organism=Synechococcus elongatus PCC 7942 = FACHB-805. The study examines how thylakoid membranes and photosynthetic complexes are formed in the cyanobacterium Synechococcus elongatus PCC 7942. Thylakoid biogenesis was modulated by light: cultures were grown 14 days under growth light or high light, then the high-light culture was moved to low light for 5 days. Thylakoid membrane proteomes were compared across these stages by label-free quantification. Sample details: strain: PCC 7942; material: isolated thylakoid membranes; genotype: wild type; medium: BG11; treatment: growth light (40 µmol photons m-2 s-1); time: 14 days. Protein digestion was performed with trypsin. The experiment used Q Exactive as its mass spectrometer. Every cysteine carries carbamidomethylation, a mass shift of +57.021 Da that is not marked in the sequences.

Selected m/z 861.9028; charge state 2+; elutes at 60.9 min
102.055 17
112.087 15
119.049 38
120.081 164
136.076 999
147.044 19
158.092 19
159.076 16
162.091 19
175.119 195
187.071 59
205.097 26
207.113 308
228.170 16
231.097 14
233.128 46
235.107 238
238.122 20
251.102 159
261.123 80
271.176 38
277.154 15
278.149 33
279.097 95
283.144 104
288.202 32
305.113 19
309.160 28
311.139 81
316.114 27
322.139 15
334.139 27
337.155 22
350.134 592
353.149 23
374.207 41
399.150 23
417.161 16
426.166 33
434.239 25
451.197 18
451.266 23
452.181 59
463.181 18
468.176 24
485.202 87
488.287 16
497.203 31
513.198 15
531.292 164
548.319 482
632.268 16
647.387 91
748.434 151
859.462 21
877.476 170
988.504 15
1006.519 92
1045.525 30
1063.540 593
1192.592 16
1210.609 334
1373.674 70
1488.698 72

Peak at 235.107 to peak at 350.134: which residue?
The step is 115.027; aspartate (D) has residue mass 115.027 and matches it.

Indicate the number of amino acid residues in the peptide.
14 amino acid residues.

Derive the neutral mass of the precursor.
Take the m/z, subtract 1.00728, multiply what remains by 2, and you get 1721.791 Da.

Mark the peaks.
102.055: immonium E
112.087: immonium R-NH3
120.081: immonium F
136.076: immonium Y
158.092: y1-NH3
159.076: AD-CO internal
175.119: y1
187.071: AD internal
205.097: FG internal
207.113: a2
231.097: ET internal
233.128: PY-CO internal
235.107: b2
251.102: DY-CO internal
261.123: PY internal
271.176: y2-NH3
277.154: YL internal
279.097: DY internal
283.144: YF-CO internal
288.202: y2
311.139: YF internal
316.114: GEE internal
322.139: a3
334.139: FGE internal
350.134: b3
374.207: PYL internal
417.161: GEET internal
426.166: DYF internal
434.239: y3-NH3
451.266: y3
463.181: FGEE internal
485.202: a4
497.203: ADYF internal
513.198: b4
531.292: y4-NH3
548.319: y4
647.387: y5
748.434: y6
859.462: y7-H2O
877.476: y7
988.504: y8-H2O
1006.519: y8
1045.525: y9-H2O
1063.540: y9
1192.592: y10-H2O
1210.609: y10
1373.674: y11
1488.698: y12

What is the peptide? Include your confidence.
YADYFGEETVPYLR
Estimated confidence: secure, 99%

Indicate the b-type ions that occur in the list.
b2, b3 and b4.

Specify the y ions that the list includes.
y1, y2, y3, y4, y5, y6, y7, y8, y9, y10, y11 and y12.